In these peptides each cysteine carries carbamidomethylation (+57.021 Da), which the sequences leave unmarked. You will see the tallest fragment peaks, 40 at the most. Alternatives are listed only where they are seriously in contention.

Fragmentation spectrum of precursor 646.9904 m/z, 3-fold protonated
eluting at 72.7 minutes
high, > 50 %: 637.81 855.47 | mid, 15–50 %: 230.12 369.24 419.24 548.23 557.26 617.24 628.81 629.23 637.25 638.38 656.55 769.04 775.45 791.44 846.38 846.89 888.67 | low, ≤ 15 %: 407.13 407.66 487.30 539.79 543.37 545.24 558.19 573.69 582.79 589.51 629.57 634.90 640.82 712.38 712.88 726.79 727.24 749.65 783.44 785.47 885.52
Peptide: TQQEGLEHQIQVEPFR (90%)
Mods: none | Share of listed intensity explained: 44% | Bonds covered: 6 of 15 | Source protein: Uncharacterized protein (AB1Y20_022632, A0AB34JJD8) | Position in protein: 451-466
Peaks accounted for:
230.12,b2
419.24,y3
487.30,b4
548.23,y4
582.79,b10 2+
637.81,b11-H2O 2+
726.79,y12 2+
775.45,y6
791.44,y13 2+
846.89,y14-H2O 2+ or y14-NH3 2+
855.47,y14 2+

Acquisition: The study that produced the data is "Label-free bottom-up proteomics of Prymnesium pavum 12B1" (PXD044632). Sample species: Prymnesium parvum. Sample conditions: strain: 12B1; material: lyophilized cell pellet; extract: tryptic peptides (urea/SDS lysate). The protease here was trypsin. Spectra were recorded on Orbitrap Fusion using CID fragmentation. Fragment m/z values are accurate only to about 0.5.